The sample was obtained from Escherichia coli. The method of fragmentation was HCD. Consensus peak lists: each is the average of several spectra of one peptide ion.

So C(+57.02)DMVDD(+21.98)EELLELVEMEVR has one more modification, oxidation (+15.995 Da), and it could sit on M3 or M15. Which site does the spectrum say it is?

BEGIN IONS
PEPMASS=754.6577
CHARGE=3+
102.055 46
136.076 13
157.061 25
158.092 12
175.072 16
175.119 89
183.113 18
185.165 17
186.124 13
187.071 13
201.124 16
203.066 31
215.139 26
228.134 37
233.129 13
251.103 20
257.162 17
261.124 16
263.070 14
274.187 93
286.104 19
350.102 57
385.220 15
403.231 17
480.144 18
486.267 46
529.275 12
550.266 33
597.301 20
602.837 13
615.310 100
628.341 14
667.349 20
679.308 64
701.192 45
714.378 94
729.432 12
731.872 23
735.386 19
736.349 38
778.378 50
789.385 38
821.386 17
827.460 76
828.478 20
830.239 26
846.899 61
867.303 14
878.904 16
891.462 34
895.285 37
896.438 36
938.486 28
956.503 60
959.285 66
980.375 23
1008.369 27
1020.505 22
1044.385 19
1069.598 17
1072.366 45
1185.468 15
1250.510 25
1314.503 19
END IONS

The site is M15, that is, C(+57.02)DMVDD(+21.98)EELLELVEM(+15.99)EVR. The ions y5+ at 679.308, y6+ at 778.378 and y7+ at 891.462 fit M15 and not M3.

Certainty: confident
Explained peaks:
| m/z | ion |
|---|---|
| 615.310 | y5-CH4SO+ |
| 714.378 | y6-CH4SO+ |
| 274.187 | y2+ |
| 175.119 | y1+ |
| 827.460 | y7-CH4SO+ |
| 679.308 | y5+ |
| 846.899 | y14-CH4SO++ |
| 956.503 | y8-CH4SO+ |
| 778.378 | y6+ |
| 486.267 | y4-CH4SO+ |
| 102.055 | imm E |
| 789.385 | y13-CH4SO++ |
| 891.462 | y7+ |
| 550.266 | y4+ |
| 1020.505 | y8+ |
| 257.162 | y2-NH3+ |
| 1069.598 | y9-CH4SO+ |
| 403.231 | y3+ |
| 821.386 | y13++ |
| 878.904 | y14++ |
| 385.220 | y3-H2O+ |
| 158.092 | y1-NH3+ |